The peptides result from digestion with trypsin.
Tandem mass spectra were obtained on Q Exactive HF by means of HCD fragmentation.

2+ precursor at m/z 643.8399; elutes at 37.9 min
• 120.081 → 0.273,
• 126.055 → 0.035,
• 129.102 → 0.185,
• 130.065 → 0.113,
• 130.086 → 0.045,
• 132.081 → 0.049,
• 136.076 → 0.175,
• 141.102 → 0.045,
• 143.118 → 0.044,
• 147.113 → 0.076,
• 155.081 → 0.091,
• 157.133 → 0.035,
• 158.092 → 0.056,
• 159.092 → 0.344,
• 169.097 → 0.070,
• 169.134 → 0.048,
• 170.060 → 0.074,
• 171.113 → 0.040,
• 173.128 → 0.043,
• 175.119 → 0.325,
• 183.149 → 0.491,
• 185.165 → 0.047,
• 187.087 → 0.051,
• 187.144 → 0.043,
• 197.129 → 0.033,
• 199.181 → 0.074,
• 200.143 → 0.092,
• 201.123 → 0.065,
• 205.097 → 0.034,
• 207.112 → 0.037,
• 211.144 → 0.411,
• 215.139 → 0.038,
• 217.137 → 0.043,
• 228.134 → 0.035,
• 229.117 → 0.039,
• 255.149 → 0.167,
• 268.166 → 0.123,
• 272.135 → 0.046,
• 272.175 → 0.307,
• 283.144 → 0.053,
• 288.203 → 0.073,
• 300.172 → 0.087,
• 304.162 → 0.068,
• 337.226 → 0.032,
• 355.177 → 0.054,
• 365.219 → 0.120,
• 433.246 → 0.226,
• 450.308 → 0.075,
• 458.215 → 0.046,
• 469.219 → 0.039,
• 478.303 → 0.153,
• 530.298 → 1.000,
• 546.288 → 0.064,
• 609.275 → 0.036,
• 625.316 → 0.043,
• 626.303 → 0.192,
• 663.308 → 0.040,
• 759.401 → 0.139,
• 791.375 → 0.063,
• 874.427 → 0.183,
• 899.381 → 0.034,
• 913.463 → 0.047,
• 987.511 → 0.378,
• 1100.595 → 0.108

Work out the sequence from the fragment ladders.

The 2+ precursor ion, m/z 643.8399, has neutral mass 1285.665 Da.

Beginning at water plus a proton (19.018), read the y ions from the C-terminus:
y1 175.119: +156.101 = R
y2 288.203: +113.084 = L/I
y4 546.288: +258.085 = maybe E + E
y6 759.401: +213.113 = possibly G + R, or N + V
y7 874.427: +115.026 = D
y8 987.511: +113.084 = L/I
y9 1100.595: +113.084 = L/I
Interval from the last y ion to the full peptide (MH+): 186.08 = W

That gives WLLD[213.113][258.085]LR; these steps do not settle the rest. Mass does not tell L from I, so L stands for either.

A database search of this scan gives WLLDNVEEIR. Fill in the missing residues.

213.113 Da is NV, whose residues add up to 213.111.
258.085 Da is EE, whose residues add up to 258.085.
Whole peptide: calculated 1285.667 Da, measured 1285.665.

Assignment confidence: 99%
Interpreted peaks: 158.092: y1-NH3; 159.092: imm(W); 175.119: y1; 272.175: a2; 288.203: y2; 300.172: b2; 546.288: y4; 759.401: y6; 874.427: y7; 987.511: y8; 1100.595: y9